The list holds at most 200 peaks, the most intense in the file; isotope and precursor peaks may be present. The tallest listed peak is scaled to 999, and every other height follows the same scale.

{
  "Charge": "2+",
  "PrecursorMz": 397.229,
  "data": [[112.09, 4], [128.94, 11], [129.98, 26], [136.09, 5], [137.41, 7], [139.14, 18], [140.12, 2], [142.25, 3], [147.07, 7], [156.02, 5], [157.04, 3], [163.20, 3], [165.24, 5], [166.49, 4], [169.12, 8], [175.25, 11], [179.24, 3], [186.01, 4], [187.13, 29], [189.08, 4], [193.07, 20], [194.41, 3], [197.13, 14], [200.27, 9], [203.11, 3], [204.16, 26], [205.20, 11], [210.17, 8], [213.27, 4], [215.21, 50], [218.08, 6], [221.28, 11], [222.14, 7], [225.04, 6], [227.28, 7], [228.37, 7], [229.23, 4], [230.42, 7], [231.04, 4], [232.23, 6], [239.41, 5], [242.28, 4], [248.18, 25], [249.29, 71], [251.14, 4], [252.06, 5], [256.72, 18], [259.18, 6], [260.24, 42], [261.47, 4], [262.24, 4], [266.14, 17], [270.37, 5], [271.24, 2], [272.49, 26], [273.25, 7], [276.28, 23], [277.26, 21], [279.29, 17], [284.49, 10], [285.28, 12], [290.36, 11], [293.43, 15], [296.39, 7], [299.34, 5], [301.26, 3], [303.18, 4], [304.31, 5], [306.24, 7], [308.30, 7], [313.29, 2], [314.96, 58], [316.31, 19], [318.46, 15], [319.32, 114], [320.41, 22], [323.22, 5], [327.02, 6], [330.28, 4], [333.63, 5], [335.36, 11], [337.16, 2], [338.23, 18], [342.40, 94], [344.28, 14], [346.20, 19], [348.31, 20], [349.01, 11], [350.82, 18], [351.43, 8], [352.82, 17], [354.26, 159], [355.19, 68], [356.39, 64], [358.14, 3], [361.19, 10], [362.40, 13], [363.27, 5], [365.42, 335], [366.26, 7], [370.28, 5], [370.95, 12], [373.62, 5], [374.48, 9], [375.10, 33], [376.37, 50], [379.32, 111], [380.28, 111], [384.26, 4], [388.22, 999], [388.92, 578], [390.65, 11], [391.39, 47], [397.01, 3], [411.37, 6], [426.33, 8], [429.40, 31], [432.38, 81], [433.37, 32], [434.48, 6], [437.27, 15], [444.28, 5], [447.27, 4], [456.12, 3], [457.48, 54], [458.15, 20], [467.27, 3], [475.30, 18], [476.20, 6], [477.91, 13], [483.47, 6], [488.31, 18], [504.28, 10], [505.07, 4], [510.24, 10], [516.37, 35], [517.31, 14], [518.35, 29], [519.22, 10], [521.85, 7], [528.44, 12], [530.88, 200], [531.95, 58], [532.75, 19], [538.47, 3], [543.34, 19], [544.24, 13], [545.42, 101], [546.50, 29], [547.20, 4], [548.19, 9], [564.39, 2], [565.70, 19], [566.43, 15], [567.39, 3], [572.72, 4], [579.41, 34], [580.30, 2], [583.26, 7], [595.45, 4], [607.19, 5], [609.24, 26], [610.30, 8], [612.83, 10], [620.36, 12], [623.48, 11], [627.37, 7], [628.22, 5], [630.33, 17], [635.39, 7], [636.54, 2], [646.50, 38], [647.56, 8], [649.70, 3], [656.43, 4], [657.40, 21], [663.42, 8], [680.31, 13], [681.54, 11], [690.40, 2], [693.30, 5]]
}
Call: M[Oxidation]TIIATK (0.95)
Share of listed intensity explained: 29%
Bonds covered: 5 of 6
Fragment annotation: y2 = 248.18 | y3 = 319.32 | y4 = 432.38 | y5 = 545.42 | y6 = 646.50 | b2 = 249.29 | a5 = 518.35 | precursor-H2O²⁺ = 388.22 | y4 isotope = 433.37 | y6 isotope = 647.56

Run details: Organisms in this study: Bathymodiolus thermophilus and Bathymodiolus azoricus. Recorded for this sample: material: gill tissue. Digestion enzyme: trypsin. Expect fragment mass errors of up to 0.5 m/z.